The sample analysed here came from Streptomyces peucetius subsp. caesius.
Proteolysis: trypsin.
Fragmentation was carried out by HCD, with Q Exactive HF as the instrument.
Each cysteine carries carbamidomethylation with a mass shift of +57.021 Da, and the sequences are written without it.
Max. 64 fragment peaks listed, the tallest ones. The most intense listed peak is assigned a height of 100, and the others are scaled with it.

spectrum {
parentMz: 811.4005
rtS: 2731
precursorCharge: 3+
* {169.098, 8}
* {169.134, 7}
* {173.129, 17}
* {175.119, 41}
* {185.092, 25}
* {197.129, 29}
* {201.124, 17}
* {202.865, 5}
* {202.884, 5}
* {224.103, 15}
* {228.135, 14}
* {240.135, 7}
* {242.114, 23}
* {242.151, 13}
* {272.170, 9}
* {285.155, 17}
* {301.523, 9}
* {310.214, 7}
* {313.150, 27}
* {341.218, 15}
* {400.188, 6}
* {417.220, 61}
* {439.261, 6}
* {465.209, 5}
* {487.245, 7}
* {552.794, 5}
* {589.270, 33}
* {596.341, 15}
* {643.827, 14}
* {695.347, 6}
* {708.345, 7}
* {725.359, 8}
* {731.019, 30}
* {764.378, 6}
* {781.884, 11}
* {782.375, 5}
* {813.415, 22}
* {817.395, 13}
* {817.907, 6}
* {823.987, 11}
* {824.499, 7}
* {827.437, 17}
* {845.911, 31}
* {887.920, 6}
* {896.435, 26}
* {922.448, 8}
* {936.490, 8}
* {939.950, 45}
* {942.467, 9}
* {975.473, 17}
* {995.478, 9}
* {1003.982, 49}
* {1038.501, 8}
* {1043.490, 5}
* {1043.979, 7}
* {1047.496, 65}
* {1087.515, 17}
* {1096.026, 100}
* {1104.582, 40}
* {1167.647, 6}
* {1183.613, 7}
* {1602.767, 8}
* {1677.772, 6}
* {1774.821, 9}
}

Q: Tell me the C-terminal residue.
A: Arginine, written R.

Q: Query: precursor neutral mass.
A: Neutral mass = 3 × (m/z − 1.00728) = 2431.180 Da.

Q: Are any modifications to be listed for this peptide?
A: Modifications to report: none.

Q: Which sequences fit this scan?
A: AAVPSGASTGAFEALELRDGDQNR
How sure: 99%

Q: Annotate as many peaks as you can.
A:
* 1096.026 = y21(2+)
* 1047.496 = y20(2+)
* 417.220 = y3
* 1003.982 = y19(2+)
* 939.950 = y17(2+)
* 175.119 = y1
* 589.270 = y5
* 845.911 = y15(2+)
* 731.019 = y21(3+)
* 197.129 = VP internal
* 313.150 = PSGA internal
* 896.435 = y16(2+)
* 185.092 = PS internal
* 242.114 = PSG internal
* 1087.515 = y21-NH3(2+)
* 975.473 = y18(2+)
* 224.103 = PSG-H2O internal
* 643.827 = y11(2+)
* 242.151 = b3
* 817.395 = y14(2+)
* 781.884 = y13(2+)
* 942.467 = b20-NH3(2+)
* 1038.501 = y20-H2O(2+)
* 487.245 = y8(2+)
* 169.134 = VP-CO internal
* 708.345 = y12(2+)
* 887.920 = y16-NH3(2+)